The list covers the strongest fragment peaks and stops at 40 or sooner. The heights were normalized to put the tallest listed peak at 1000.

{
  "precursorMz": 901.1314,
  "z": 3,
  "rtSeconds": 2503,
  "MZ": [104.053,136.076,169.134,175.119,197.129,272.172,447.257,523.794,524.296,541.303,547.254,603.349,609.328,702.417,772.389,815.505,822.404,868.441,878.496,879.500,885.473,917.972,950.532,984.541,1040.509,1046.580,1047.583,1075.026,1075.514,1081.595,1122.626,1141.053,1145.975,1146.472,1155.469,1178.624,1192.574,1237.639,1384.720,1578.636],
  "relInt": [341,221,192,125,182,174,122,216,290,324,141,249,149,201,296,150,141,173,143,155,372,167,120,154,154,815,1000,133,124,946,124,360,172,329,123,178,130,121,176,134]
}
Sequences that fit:
1. QSTSATATLSQQIFDGSYIVGVQATK: highly likely, 90%
Elemental formula: C117H189N31O42 | Monoisotopic mass: 2700.3606 Da | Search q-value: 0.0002 | Measured neutral mass: 2700.372 Da
Peaks accounted for:
1047.583,y10-H2O
524.296,y10-H2O++
603.349,y6
136.076,imm Y
702.417,y7
1384.720,y13
815.505,y8
1122.626,y11
447.257,y4
1237.639,y12

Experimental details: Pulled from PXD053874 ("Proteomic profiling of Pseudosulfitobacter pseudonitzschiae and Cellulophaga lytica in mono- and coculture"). The study covers Cellulophaga lytica and Pseudosulfitobacter pseudonitzschiae. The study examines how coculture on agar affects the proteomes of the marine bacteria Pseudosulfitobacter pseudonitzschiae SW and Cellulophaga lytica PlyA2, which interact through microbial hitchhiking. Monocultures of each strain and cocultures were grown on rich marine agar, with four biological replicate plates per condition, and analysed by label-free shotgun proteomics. Digest: trypsin. MS/MS on Orbitrap Exploris 480, fragmentation by HCD.